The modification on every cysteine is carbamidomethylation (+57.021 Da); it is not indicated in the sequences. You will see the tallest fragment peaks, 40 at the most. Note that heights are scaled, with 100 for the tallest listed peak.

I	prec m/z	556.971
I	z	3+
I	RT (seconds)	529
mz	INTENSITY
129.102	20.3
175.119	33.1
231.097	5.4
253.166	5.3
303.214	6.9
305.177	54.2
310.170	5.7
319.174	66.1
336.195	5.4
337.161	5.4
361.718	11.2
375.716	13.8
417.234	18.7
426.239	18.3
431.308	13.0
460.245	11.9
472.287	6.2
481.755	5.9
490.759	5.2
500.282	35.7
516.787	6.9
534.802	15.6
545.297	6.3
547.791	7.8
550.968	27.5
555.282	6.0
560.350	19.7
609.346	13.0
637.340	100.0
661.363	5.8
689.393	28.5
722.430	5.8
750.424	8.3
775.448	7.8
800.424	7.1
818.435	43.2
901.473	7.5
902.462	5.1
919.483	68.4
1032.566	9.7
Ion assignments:
175.12,y1
303.21,y2
431.31,y3
560.35,y4
689.39,y5
818.44,y6
919.48,y7
460.25,y7^2
1032.57,y8
516.79,y8^2
500.28,b4
637.34,b5
319.17,b5^2
750.42,b6
375.72,b6^2
426.24,b7^2
490.76,b8^2
555.28,b9^2
336.20,y5-H2O^2
800.42,y6-H2O
901.47,y7-H2O
902.46,y7-NH3
253.17,b2-NH3
310.17,b5-H2O^2
417.23,b7-H2O^2
481.76,b8-H2O^2
472.29,a4
609.35,a5
722.43,a6
550.97,parent-H2O^3
231.10,int(TE)
Best hit: IRTEHLTEEEKKR
P(correct): 0.99
Other contenders: none found
Modifications: none; Chemical formula: C70H121N23O24; Calculated mass: 1667.8955 Da

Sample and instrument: The material is from Homo sapiens. Recorded for this sample: clinical group: histologically normal; time: adult; material: natural killer cells; extract: basic reversed-phase peptide fractionation; method: basic reversed-phase fractionation, LTQ Orbitrap Elite; fraction: 15. The digestion used trypsin. Ions fragmented via HCD.